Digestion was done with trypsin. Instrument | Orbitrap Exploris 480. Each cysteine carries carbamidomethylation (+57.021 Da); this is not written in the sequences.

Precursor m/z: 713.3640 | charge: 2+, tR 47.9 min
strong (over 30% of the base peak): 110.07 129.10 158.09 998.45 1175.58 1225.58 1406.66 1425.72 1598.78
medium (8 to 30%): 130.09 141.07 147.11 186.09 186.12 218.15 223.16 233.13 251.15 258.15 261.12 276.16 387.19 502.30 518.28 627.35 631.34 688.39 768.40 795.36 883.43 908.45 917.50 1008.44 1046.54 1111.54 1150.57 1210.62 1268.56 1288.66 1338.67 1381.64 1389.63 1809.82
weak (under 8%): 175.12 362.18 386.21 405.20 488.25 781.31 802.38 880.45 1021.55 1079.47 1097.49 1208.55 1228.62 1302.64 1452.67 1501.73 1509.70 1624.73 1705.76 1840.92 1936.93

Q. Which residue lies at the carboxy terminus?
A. Lysine [K].

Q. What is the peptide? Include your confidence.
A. HLEETQGLLEEK (confident, 99%)

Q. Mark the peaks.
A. precursor = 1425.72; y1-H2O = 129.10; y10 = 1175.58; imm H = 110.07; b2 = 251.15; a2 = 223.16; b8 = 908.45; y11 = 1288.66; y1 = 147.11; b7 = 795.36; y1-NH3 = 130.09; y4 = 518.28; y2-H2O = 258.15; b10 = 1150.57; y3-H2O = 387.19; y6 = 688.39; y2 = 276.16; y9 = 1046.54; y8 = 917.50; b3-H2O = 362.18; a8 = 880.45; y3 = 405.20

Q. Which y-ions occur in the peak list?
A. y1, y2, y3, y4, y6, y8, y9, y10 and y11.